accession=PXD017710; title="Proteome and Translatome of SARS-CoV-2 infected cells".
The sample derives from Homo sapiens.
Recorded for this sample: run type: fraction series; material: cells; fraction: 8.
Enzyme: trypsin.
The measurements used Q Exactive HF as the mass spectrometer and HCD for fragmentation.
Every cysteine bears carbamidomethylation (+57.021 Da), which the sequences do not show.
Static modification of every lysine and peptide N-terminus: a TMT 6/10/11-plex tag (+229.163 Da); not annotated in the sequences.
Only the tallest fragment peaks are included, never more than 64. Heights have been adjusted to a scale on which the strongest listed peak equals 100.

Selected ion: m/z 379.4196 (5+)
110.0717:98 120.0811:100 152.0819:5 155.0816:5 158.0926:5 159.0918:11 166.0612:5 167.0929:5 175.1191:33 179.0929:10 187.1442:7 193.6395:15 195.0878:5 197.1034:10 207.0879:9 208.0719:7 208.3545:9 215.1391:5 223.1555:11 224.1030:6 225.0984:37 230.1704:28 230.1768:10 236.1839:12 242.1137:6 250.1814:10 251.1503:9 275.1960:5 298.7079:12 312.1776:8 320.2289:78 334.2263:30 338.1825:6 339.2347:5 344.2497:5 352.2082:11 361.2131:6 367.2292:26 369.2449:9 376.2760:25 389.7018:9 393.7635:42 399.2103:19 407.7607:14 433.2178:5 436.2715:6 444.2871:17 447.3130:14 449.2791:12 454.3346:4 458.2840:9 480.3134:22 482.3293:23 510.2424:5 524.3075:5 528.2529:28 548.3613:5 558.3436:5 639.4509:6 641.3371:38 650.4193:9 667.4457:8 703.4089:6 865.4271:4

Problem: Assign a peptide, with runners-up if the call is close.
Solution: RLPAFTLSHLESHR
Confidence in the match: 99%
Alternatives: none close

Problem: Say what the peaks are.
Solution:
imm. F	120.0811
imm. H	110.0717
y5	641.3371
int SH	225.0984
y1	175.1191
b4++	334.2263
y4	528.2529
intact tag	230.1704
b2-NH3	482.3293
y3	399.2103
b1++	193.6395
b5++	407.7607
b3++	298.7079
b6-H2O++	449.2791
int HL-CO	223.1555
b2++	250.1814
int SH-CO	197.1034
b6++	458.2840
b4-NH3	650.4193
y6++	389.7018
int HL	251.1503
int SH-H2O	207.0879
b4	667.4457
y2	312.1776
int TL-CO	187.1442
a4	639.4509
int LSH	338.1825
y4-H2O	510.2424
y1-NH3	158.0926
int TL	215.1391
y7++	433.2178
b8++	558.3436
y7	865.4271

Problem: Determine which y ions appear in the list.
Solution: y1, y2, y3, y4, y5, y6 and y7.

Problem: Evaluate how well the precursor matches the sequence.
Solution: The theoretical value, m/z 379.4189, yields a relative error of +1.7 ppm.

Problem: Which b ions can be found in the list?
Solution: b1, b2, b3, b4, b5, b6 and b8.

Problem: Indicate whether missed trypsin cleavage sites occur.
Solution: n = 1; after R1.